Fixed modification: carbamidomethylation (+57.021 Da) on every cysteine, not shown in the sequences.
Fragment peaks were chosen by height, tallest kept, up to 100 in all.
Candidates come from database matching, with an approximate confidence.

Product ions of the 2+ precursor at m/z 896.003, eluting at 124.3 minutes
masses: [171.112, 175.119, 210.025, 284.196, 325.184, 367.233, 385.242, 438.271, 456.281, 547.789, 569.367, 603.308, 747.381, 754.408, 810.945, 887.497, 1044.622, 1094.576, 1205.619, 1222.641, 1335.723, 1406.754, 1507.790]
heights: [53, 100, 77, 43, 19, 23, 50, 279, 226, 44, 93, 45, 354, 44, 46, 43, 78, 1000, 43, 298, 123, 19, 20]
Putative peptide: AVLTAIQPHLPESMKR
Posterior probability: 99%
PTMs: none
Chemical formula: C79H135N23O22S
Calculated mass: 1789.9873 Da
Explained intensity: 97%
Protein match: Inositol-1-monophosphatase (suhB, Q88PL2)
Location: 257-272
Protein's organism: Pseudomonas putida
Neutral mass: 1789.991 Da
Peak labels:
b2: 171.112
y1: 175.119
b3: 284.196
b4-H2O: 367.233
b4: 385.242
b5-H2O: 438.271
b5: 456.281
y9++: 547.789
b6: 569.367
y10-NH3++: 603.308
y6: 747.381
y13++: 754.408
y14++: 810.945
precursor-NH3++: 887.497
b10: 1044.622
y9: 1094.576
y10-NH3: 1205.619
y10: 1222.641
y11: 1335.723
y12: 1406.754
y13: 1507.790

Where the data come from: The origin of the sample is Pseudomonas putida KT2440. Experimental condition: strain: PaW85 (KT2440 isogenic); material: whole cells; genotype: wild type; medium: M9 glucose + casamino acids; time: mid-log phase. Proteins were subjected to digestion with trypsin. The instrument was LTQ Orbitrap XL.